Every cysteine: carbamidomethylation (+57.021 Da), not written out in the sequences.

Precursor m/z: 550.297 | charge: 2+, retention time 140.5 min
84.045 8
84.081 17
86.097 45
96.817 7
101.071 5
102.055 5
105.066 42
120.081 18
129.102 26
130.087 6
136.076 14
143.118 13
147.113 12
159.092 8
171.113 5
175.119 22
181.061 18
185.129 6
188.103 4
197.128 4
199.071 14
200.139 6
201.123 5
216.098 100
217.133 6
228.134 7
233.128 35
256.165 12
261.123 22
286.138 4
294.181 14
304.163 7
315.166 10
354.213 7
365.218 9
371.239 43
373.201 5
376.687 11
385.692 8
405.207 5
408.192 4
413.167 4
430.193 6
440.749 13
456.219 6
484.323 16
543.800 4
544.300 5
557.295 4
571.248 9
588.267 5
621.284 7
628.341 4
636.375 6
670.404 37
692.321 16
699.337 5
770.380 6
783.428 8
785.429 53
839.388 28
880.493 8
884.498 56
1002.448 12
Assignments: 175.119 [y1+ +R], 371.239 [y3+ +PV], 484.323 [y4+ +I], 670.404 [y5+ +W], 785.429 [y6+ +D], 884.498 [y7+ +V], 216.098 [b2+ +SQ], 315.166 [b3+ +V], 430.193 [b4+ +D], 354.213 [y3-NH3+], 199.071 [b2-NH3+], 413.167 [b4-NH3+], 188.103 [a2+], 197.128 [int. PV], 200.139 [int. QV-CO], 228.134 [int. QV], 84.045 [immonium Q-NH3], 86.097 [immonium L/I], 101.071 [immonium Q], 159.092 [immonium W]
Rank 1: SQVDWIPVR
Probability: 0.99
Modified residues: none
Chemical formula: C50H78N14O14
Share of listed intensity explained: 49%
Cleavages seen: 6 of 8
Order not fixed by the main ion series: S1-Q2, P7-V8

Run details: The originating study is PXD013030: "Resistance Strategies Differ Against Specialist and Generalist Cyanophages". Sample details: organism: Synechococcus; treatment: uninfected. Enzymatic digestion was performed using trypsin. Run on Q Exactive, fragmented with HCD.